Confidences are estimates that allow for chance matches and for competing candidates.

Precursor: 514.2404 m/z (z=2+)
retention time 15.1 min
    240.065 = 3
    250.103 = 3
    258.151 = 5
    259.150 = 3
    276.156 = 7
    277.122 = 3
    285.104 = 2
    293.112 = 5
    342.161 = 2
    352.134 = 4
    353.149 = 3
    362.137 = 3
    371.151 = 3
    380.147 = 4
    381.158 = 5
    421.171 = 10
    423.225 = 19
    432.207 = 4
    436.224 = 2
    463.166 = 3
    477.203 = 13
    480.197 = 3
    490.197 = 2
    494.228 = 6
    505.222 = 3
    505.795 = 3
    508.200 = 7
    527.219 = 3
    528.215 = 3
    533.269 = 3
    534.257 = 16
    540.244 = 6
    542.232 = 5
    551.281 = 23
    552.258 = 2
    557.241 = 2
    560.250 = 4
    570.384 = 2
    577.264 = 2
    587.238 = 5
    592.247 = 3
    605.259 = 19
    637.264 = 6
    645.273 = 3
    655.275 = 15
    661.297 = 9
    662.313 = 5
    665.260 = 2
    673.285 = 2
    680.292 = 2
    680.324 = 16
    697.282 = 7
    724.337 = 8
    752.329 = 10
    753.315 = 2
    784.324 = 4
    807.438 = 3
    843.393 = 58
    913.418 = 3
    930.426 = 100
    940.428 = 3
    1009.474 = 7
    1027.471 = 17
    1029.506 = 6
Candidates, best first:
1. PSYEQFEK (prob. 0.99)
PTMs: none; Chemical formula: C47H66N10O16; Calculated mass: 1026.4658 Da; Intensity explained: 66%; Precursor neutral mass: 1026.466 Da; Specificity: one end was not made by the enzyme
Peak assignments:
276.156,y2
293.112,internal YE
362.137,internal SYE-H2O
380.147,internal SYE
421.171,internal YEQ
423.225,y3
477.203,b4
533.269,y4-H2O
534.257,y4-NH3
551.281,y4
577.264,a5
605.259,b5
662.313,y5-H2O
680.324,y5
724.337,a6
752.329,b6
843.393,y6
930.426,y7
1027.471,parent

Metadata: Cleavage enzyme: trypsin. These spectra were measured on timsTOF Pro.